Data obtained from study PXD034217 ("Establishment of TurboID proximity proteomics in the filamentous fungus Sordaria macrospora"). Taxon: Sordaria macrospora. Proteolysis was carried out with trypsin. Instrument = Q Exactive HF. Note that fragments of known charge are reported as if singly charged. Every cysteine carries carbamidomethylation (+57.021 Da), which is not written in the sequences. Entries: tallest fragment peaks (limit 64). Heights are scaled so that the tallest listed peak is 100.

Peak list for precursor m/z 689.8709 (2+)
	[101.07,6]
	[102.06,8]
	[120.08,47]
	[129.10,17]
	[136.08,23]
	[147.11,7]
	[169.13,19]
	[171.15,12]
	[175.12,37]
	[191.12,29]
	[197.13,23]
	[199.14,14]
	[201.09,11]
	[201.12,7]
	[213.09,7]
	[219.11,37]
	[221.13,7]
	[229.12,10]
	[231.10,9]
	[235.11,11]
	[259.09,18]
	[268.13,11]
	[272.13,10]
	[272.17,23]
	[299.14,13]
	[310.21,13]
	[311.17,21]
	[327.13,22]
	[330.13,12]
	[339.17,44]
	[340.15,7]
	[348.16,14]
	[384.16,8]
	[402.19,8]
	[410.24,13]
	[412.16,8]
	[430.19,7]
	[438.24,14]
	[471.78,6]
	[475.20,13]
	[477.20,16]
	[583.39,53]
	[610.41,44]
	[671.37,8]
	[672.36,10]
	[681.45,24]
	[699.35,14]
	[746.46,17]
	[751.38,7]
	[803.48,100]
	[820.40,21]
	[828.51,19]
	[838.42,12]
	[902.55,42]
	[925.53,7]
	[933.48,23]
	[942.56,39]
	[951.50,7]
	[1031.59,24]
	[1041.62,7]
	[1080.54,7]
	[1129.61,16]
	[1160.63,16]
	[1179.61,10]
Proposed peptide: FAEEVGYPVLVR
Reliability: confident
Alternative assignments: nothing close
Molecular formula: C65H99N15O18; Precursor error: -1.5 ppm; Share of listed intensity explained: 42%; Backbone bonds with an ion: 7 of 11; Protein: Carbamoyl phosphate synthase arginine-specific large chain, mitochondrial (SMACR_04331, A0A8S9A1H8); Residues: 742-753; Organism: Sordaria macrospora; Stretches of unproven order: F1-A2, P8-V11
Interpreted peaks: 102.06 -> immonium E, 120.08 -> immonium F, 136.08 -> immonium Y, 175.12 -> y1, 191.12 -> a2, 219.11 -> b2, 310.21 -> int PVL, 330.13 -> int AEE, 348.16 -> b3, 477.20 -> b4, 583.39 -> y5, 746.46 -> y6, 803.48 -> y7, 902.55 -> y8, 1031.59 -> y9, 1160.63 -> y10